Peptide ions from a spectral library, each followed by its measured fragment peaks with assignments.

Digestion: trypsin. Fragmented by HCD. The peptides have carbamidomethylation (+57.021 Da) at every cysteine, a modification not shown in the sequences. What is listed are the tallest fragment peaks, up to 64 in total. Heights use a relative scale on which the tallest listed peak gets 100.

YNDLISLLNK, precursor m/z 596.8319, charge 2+
129.102 13 y1-H2O
130.065 6
130.086 4 y1-NH3
136.076 100 imm. Y
141.103 3
147.045 6
147.077 6
147.113 12 y1
173.129 10 int IS-CO
185.165 5
187.145 4
199.182 10
200.139 3
201.124 12 int IS
210.918 3
212.103 4
213.162 5
215.140 6
219.112 3
226.118 4
229.119 5 int DL
230.078 4 int ND
233.092 18
233.166 3
235.108 4
239.117 4
243.138 3
249.156 3
261.088 9 b2-NH3
261.156 19 y2
270.144 6
278.115 8 b2
278.152 4
298.141 4
310.160 4
314.210 5 int LIS
342.206 3 int DLI
343.162 5 int NDL
374.241 8 y3
376.117 7 b3-NH3
393.141 23 b3
411.225 5
428.196 3
461.202 14
487.326 7 y4
489.191 4
506.232 4 b4
524.305 4
574.362 21 y5
629.310 4
685.331 3
687.441 22 y6
791.432 9
800.534 8 y7
906.461 12
915.556 16 y8
950.525 3
961.555 3
1019.538 5
1029.597 7 y9
1078.577 4
Certainty: 99%

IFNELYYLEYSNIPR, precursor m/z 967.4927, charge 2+
159.092 4
175.120 10 y1
201.124 5
216.098 7 int NE-CO
217.134 6
225.098 6
226.083 12 int NE-H2O
233.165 24 a2
244.093 31 int NE
245.127 4
255.146 7 y2-NH3
261.160 20 b2
262.120 17 int FN
265.900 4
272.172 43 y2
277.157 5 int LY
295.097 13
327.137 4 int YY
339.166 9 int NEL-H2O
357.179 35 int NEL
375.202 22 b3
385.256 6 y3
391.160 20 int FNE
440.220 4 int LYY
442.165 4
459.225 11
470.261 5
475.221 8
476.251 9 a4
487.222 12 b4-NH3
499.302 5 y4
503.216 4
504.246 34 b4
506.266 3
520.242 7 int NELY
539.220 22
572.303 8
586.333 17 y5
589.341 6
617.333 6 b5
622.293 7
650.292 5
664.334 4
667.313 12
683.321 4
735.371 7
749.394 37 y6
878.438 49 y7
926.426 4 b7-NH3
991.524 55 y8
1135.505 12
1154.588 89 y9
1282.582 12
1283.565 6
1317.649 100 y10
1367.663 20
1395.681 16
1396.661 17
1414.639 4
1430.734 36 y11
1494.630 4
1559.767 14 y12
1560.792 8
1673.815 12 y13
Certainty: 99%

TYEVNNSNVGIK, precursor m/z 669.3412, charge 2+
147.113 16 y1
171.076 2
175.120 5
183.113 4
186.090 3
187.071 2
189.087 4
192.103 2
200.140 2
201.124 6
210.026 2
211.010 3
212.068 3
216.098 2
217.082 4
226.156 2
229.093 6 int NN
237.093 3
237.124 100 a2
249.124 9
251.114 3
260.196 3 y2
265.119 31 b2
277.120 5
293.114 5 int YE
317.219 10 y3
325.151 3
341.108 2
358.133 2
374.242 2
385.258 6
394.162 19 b3
416.285 6 y4
442.267 5
473.317 4
530.332 4 y5
560.284 5
617.363 9 y6
627.390 2
641.239 3
659.359 2
660.309 3
660.826 3 precursor-NH3^2+
686.860 9
731.409 12 y7
804.302 4
828.428 5 y8-NH3
829.417 2
845.448 31 y8
846.439 17
847.432 4
856.428 3
879.497 3
911.453 5
944.516 23 y9
959.518 3
963.448 3
1031.490 5
1055.554 4 y10-H2O
1056.539 6 y10-NH3
1073.564 31 y10
1122.434 6
1174.626 3
1372.714 5
Certainty: 99%

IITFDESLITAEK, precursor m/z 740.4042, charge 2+
159.093 9
173.128 14
175.097 18
175.118 12
177.113 61
183.151 7
187.145 12
197.128 8
199.181 100 a2
201.124 8
215.139 17
221.129 33
223.156 15
227.176 38 b2
228.134 7
231.061 24
233.165 11
251.152 13
260.198 9
261.159 9
267.151 11
276.157 14 y2
288.135 13
298.212 7
302.101 7
310.211 12 b3-H2O
328.224 9 b3
341.218 7
344.148 25
364.149 8 int TFD
391.189 11
448.242 25 y4
462.220 24
467.225 10
480.227 8
489.266 17
490.270 25
559.233 8
561.326 12 y5
566.313 14
575.306 16
593.311 12
594.309 38
603.354 10
612.316 12
674.411 9 y6
688.389 9
705.372 10
712.336 10
722.401 22
723.393 15
761.436 15 y7
803.413 10
888.391 17
891.498 8
989.482 60
1001.456 9
1002.488 11
1005.514 35 y9
1102.533 13
1136.552 23
1152.570 20
1153.589 9
1253.626 73 y11
Certainty: 99%